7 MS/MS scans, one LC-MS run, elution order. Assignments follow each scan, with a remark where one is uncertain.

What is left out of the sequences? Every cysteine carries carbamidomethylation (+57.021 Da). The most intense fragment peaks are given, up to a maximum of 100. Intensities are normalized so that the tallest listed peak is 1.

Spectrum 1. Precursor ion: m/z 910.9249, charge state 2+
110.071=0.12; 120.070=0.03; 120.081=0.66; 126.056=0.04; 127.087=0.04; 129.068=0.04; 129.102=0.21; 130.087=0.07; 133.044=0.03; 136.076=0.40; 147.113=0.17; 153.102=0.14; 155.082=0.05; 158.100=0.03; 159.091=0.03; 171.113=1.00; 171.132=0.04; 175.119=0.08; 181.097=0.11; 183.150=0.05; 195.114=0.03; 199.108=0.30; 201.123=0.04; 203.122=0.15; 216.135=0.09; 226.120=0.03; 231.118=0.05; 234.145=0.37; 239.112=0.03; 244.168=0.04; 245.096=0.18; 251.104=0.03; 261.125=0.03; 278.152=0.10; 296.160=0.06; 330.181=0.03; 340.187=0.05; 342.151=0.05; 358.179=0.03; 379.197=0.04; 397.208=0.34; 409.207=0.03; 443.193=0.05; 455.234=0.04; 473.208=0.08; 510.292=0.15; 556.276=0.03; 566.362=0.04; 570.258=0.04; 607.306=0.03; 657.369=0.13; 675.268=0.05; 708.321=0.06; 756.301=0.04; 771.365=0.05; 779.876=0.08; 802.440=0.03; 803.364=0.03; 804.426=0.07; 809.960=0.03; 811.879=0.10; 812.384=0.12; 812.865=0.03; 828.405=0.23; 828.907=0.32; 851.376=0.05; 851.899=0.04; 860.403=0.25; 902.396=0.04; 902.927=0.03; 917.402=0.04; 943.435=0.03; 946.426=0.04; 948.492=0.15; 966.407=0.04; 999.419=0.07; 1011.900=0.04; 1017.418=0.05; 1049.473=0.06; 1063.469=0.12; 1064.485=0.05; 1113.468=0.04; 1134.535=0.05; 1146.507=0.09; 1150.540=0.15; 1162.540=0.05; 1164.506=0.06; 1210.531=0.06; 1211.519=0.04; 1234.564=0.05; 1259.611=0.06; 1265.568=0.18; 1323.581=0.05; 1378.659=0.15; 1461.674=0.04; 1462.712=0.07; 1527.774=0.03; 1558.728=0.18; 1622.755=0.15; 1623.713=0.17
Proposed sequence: TPPM[Oxidation]LDSDGSFFLYSK, confident, 99%
Fragment annotation:
* 120.081 = immonium F
* 129.102 = y1-H2O
* 130.087 = y1-NH3
* 136.076 = immonium Y
* 147.113 = y1
* 171.113 = a2
* 181.097 = b2-H2O
* 195.114 = internal-PP
* 199.108 = b2
* 216.135 = y2-H2O
* 234.145 = y2
* 245.096 = internal-PM[Oxidation]
* 251.104 = internal-YS
* 261.125 = internal-M[Oxidation]L
* 278.152 = b3-H2O
* 296.160 = b3
* 342.151 = internal-PPM[Oxidation]
* 358.179 = internal-PM[Oxidation]L
* 379.197 = y3-H2O
* 397.208 = y3
* 443.193 = b4
* 455.234 = internal-PPM[Oxidation]L
* 473.208 = internal-PM[Oxidation]LD
* 510.292 = y4
* 556.276 = b5
* 570.258 = internal-PPM[Oxidation]LD
* 607.306 = b6-CH4SO
* 657.369 = y5
* 675.268 = internal-PM[Oxidation]LDSD
* 779.876 = y14-CH4SO²⁺
* 803.364 = y14-NH3²⁺
* 804.426 = y6
* 811.879 = y14²⁺
* 812.384 = y14²⁺ iso1
* 828.405 = y15-CH4SO²⁺
* 828.907 = y15-CH4SO²⁺ iso1
* 851.899 = y15-NH3²⁺
* 860.403 = y15²⁺
* 948.492 = y8
* 999.419 = b10-H2O
* 1017.418 = b10
* 1150.540 = y10
* 1164.506 = b11
* 1265.568 = y11
* 1378.659 = y12
* 1622.755 = y14

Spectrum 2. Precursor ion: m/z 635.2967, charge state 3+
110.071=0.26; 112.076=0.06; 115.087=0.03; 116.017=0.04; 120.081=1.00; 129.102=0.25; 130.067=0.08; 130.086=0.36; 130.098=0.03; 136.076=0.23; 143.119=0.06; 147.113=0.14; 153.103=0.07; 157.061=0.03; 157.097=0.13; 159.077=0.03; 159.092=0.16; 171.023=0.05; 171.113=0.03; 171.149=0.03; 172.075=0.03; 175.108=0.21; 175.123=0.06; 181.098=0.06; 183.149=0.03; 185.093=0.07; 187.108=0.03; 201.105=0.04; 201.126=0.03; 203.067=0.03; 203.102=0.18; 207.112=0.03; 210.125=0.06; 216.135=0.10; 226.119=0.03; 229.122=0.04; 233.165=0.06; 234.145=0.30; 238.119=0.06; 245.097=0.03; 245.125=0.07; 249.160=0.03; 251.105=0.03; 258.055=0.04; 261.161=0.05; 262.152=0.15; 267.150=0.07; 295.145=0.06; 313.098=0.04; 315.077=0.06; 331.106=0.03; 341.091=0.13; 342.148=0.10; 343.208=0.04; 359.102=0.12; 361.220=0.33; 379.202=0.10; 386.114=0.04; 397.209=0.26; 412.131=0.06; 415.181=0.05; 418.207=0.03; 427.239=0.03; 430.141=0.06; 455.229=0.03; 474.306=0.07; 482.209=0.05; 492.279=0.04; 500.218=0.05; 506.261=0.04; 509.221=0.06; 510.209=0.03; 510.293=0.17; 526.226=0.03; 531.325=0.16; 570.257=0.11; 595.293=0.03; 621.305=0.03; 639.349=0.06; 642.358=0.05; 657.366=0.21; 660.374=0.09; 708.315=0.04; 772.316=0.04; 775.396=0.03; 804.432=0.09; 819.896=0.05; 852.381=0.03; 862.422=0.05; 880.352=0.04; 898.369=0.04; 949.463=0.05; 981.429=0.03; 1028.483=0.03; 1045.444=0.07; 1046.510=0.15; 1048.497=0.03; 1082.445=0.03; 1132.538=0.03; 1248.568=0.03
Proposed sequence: TTPPM[Oxidation]LDSDGS[Dehydrated]FFLYSK, doubtful, 25%; alternatively TTPPM[Oxidation]LDS[Dehydrated]DGSFFLYSK, doubtful, 20%; alternatively TTPPM[Oxidation]LDSD[Dehydrated]GSFFLYSK, doubtful, 20%; alternatively TTPPM[Oxidation]LD[Dehydrated]SDGSFFLYSK, doubtful, 10%
The site of the modification is ambiguous.
Fragment annotation (first sequence):
* 120.081 = immonium F
* 129.102 = y1-H2O
* 130.086 = y1-NH3
* 136.076 = immonium Y
* 147.113 = y1
* 175.108 = a2
* 185.093 = b2-H2O
* 203.067 = internal-DS
* 203.102 = b2
* 216.135 = y2-H2O
* 233.165 = internal-FL-CO
* 234.145 = y2
* 245.097 = internal-PM[Oxidation]
* 251.105 = internal-YS
* 261.161 = internal-FL
* 267.150 = internal-FF-CO
* 295.145 = internal-FF
* 342.148 = internal-PPM[Oxidation]
* 379.202 = b4-H2O
* 397.209 = b4
* 455.229 = internal-PPM[Oxidation]L
* 492.279 = y4-H2O
* 510.293 = y4
* 526.226 = b5-H2O
* 570.257 = internal-PPM[Oxidation]LD
* 639.349 = y5-H2O
* 657.366 = y5
* 804.432 = y6
* 1028.483 = y9-NH3
* 1082.445 = b11-H2O
* 1132.538 = y10

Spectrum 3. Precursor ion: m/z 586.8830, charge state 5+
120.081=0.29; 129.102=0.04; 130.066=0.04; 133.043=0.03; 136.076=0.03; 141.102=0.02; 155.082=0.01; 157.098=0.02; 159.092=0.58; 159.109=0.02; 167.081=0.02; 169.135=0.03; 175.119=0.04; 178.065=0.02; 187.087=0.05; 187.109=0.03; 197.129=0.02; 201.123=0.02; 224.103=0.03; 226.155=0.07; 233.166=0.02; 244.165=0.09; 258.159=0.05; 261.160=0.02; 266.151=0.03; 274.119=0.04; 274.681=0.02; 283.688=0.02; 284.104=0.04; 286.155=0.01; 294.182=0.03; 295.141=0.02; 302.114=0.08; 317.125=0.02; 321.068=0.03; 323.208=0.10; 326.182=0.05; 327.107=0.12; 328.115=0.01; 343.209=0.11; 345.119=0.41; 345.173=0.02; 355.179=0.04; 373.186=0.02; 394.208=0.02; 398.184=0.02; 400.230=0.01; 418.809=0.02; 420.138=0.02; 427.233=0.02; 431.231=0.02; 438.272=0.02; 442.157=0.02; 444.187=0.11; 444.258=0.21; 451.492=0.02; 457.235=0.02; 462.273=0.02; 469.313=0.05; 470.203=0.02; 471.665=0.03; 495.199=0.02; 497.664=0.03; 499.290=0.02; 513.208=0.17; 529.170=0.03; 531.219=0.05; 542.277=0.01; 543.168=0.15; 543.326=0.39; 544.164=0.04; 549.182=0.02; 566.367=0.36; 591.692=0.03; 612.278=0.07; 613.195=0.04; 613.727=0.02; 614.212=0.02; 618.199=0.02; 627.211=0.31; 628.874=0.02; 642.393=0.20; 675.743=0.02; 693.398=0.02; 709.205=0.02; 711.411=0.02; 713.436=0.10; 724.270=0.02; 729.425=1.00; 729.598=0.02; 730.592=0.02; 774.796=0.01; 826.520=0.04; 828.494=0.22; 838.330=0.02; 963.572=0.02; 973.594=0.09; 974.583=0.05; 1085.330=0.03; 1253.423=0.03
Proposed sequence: unknown

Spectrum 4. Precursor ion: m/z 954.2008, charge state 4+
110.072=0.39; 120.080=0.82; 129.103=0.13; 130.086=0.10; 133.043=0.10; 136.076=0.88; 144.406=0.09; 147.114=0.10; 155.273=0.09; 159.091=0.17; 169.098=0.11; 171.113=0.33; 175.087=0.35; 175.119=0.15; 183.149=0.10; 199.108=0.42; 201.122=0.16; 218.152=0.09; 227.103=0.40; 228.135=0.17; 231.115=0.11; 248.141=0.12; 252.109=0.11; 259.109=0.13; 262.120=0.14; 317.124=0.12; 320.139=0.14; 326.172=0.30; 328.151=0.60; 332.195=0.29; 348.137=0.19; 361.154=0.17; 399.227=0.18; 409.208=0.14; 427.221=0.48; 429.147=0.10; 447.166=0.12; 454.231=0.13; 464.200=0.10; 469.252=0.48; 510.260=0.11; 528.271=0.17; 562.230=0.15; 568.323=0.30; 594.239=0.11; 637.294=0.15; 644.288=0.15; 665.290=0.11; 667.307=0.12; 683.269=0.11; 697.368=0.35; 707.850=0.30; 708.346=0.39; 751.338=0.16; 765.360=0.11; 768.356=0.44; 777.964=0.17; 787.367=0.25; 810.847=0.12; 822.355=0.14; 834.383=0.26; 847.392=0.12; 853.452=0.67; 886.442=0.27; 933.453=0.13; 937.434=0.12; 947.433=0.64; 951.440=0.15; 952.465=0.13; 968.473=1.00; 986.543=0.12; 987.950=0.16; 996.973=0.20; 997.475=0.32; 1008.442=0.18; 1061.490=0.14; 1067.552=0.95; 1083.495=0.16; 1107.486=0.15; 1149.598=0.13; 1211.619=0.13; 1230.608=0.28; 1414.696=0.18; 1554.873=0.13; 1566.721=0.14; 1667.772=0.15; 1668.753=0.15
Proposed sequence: TPEVTCVVVDVSHEDPEVQ[Deamidated]FKWYVDGVEVHNAK as its M+1 isotope, fairly confident, 90%
Fragment annotation:
* 110.072 = immonium H
* 120.080 = immonium F
* 129.103 = y1-H2O
* 130.086 = y1-NH3
* 133.043 = immonium C(cam)
* 136.076 = immonium Y
* 147.114 = y1
* 159.091 = immonium W
* 171.113 = a2
* 199.108 = b2
* 201.122 = y2-NH3
* 218.152 = y2
* 227.103 = internal-PE
* 252.109 = internal-HN
* 326.172 = internal-PEV
* 328.151 = b3
* 332.195 = y3
* 361.154 = internal-VTC
* 399.227 = a4
* 409.208 = b4-H2O
* 427.221 = b4
* 469.252 = y4
* 510.260 = b5-H2O
* 528.271 = b5
* 568.323 = y5
* 697.368 = y6
* 787.367 = b7
* 834.383 = b15²⁺
* 853.452 = y8
* 886.442 = b8
* 947.433 = b17²⁺
* 968.473 = y9
* 987.950 = b18-H2O²⁺
* 996.973 = b18²⁺
* 997.475 = b18²⁺ iso1
* 1061.490 = b19²⁺
* 1067.552 = y10
* 1230.608 = y11
* 1667.772 = b15

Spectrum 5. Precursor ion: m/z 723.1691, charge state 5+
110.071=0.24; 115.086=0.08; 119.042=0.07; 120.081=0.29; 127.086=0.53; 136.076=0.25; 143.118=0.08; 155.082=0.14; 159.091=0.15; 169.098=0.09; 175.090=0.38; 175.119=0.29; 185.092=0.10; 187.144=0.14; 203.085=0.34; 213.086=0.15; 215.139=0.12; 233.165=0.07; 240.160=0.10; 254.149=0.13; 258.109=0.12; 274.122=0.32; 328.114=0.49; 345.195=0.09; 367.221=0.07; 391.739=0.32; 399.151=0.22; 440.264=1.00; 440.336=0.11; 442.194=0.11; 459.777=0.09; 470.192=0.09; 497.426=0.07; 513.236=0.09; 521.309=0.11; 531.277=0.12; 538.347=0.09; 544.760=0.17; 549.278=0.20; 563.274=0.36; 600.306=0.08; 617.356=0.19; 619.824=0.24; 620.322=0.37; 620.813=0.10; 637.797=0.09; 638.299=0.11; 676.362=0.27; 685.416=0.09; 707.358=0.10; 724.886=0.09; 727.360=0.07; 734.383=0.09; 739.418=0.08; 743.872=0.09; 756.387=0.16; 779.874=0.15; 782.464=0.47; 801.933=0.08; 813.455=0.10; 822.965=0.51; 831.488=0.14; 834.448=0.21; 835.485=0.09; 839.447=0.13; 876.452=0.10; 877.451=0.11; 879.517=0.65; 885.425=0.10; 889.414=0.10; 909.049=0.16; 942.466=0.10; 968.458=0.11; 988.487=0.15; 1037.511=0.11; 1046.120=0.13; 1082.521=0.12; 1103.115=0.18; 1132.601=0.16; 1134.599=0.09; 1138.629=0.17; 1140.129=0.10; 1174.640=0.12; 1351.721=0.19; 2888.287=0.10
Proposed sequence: SGNTFRPEVHLLPPPSEELALNELVTLTCLAR and a calcium ion in place of two protons (+37.947 Da), position not fixed by the fragments, tentative, 40%
Fragment annotation:
* 110.071 = immonium H
* 120.081 = immonium F
* 175.119 = y1
* 563.274 = b10²⁺
* 619.824 = b11²⁺
* 620.322 = y5
* 676.362 = b12²⁺
* 724.886 = b13²⁺
* 756.387 = y13²⁺
* 834.448 = y7
* 877.451 = y15²⁺
* 889.414 = b8
* 988.487 = b9
* 1082.521 = y19²⁺
* 1134.599 = b21-NH3²⁺
* 1351.721 = b12

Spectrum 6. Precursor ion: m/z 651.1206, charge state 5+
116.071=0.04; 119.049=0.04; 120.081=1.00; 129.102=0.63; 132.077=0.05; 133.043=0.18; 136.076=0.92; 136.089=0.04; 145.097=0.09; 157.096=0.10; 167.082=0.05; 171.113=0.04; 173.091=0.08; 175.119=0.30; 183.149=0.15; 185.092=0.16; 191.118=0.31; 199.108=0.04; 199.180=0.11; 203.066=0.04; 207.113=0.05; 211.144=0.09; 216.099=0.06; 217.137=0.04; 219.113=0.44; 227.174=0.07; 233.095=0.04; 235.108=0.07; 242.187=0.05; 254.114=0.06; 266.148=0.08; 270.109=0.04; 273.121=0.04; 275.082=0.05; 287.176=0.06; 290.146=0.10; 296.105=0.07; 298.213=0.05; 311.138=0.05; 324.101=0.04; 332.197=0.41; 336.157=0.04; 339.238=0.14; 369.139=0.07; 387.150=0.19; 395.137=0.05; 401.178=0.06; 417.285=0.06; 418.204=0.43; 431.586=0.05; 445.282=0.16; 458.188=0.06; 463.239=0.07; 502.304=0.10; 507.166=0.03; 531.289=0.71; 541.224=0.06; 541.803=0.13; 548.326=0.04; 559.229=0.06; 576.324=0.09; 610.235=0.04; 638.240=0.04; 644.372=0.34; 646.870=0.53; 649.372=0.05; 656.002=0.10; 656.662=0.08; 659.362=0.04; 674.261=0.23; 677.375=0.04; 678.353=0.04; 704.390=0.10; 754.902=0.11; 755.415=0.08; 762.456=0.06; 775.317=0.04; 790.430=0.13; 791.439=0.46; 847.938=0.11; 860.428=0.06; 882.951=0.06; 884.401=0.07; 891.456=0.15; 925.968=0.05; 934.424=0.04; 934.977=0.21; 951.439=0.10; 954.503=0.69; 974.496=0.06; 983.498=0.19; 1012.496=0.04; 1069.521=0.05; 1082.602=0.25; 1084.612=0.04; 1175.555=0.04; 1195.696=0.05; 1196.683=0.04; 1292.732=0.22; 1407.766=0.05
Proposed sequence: FALLMTNCYATPSSN[Deamidated]ATDPLKYFIIQDR, confident, 99%
Fragment annotation:
* 120.081 = immonium F
* 133.043 = immonium C(cam)
* 136.076 = immonium Y
* 145.097 = internal-AT-CO
* 157.096 = internal-PS-CO
* 167.082 = internal-PS-H2O
* 171.113 = internal-TP-CO
* 173.091 = internal-AT
* 175.119 = y1
* 183.149 = internal-PL-CO
* 185.092 = internal-PS
* 191.118 = a2
* 199.108 = internal-TP
* 199.180 = internal-LL-CO
* 203.066 = internal-SN[Deamidated]
* 207.113 = internal-YA-CO
* 211.144 = internal-PL
* 216.099 = internal-TN
* 219.113 = b2
* 227.174 = internal-LL
* 233.095 = internal-MT
* 235.108 = internal-YA
* 242.187 = internal-LK
* 266.148 = y4²⁺
* 273.121 = y2-NH3
* 275.082 = internal-NC
* 290.146 = y2
* 296.105 = internal-CY-CO
* 298.213 = internal-ALL
* 311.138 = internal-YF
* 324.101 = internal-CY
* 332.197 = b3
* 336.157 = internal-YAT
* 339.238 = internal-PLK
* 387.150 = internal-PSSN[Deamidated]
* 395.137 = internal-CYA
* 401.178 = y3-NH3
* 417.285 = a4
* 418.204 = y3
* 431.586 = y10³⁺
* 445.282 = b4
* 458.188 = internal-PSSN[Deamidated]A
* 502.304 = internal-PLKY
* 507.166 = internal-MTNC
* 531.289 = y4
* 541.803 = y8²⁺
* 548.326 = a5
* 576.324 = b5
* 644.372 = y5
* 646.870 = y10²⁺
* 649.372 = a6
* 656.002 = y17³⁺
* 659.362 = b6-H2O
* 677.375 = b6
* 704.390 = y11²⁺
* 754.902 = y12²⁺
* 762.456 = internal-PLKYFI
* 790.430 = y13²⁺
* 791.439 = y6
* 847.938 = y14²⁺
* 882.951 = y15-NH3²⁺
* 891.456 = y15²⁺
* 925.968 = y16-H2O²⁺
* 934.424 = b8-NH3
* 934.977 = y16²⁺
* 951.439 = b8
* 954.503 = y7
* 974.496 = y17-H2O²⁺
* 983.498 = y17²⁺
* 1082.602 = y8
* 1195.696 = y9
* 1292.732 = y10
* 1407.766 = y11

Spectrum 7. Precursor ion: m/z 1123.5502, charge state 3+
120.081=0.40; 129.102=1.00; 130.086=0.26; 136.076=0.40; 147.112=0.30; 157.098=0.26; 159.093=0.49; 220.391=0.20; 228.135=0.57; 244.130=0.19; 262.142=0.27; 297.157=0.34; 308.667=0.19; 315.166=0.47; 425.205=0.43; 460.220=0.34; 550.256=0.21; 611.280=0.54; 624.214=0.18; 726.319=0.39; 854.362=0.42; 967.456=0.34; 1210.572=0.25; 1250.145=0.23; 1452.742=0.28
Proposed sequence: [Carbamyl]-LASYLDKVQALEEANNDLENKIQDWYDK, tentative, 40%
Fragment annotation:
* 129.102 = a1
* 130.086 = y1-NH3
* 136.076 = immonium Y
* 147.112 = y1
* 157.098 = b1
* 159.093 = immonium W
* 228.135 = b2
* 244.130 = y2-H2O
* 262.142 = y2
* 297.157 = b3-H2O
* 315.166 = b3
* 425.205 = y3
* 460.220 = b4-H2O
* 611.280 = y4
* 726.319 = y5
* 854.362 = y6
* 967.456 = y7

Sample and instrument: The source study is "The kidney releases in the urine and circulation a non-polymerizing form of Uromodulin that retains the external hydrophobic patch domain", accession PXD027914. The sample material stems from Homo sapiens. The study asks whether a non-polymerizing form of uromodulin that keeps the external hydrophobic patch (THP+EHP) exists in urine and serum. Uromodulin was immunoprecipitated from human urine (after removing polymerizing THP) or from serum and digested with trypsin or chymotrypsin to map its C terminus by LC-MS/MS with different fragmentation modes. Sample details: material: urine; method: Orbitrap Exploris 480, FAIMS 3 compensation voltages, 180 min gradient. Enzymatic digestion was performed using trypsin. Fragmentation was done with HCD.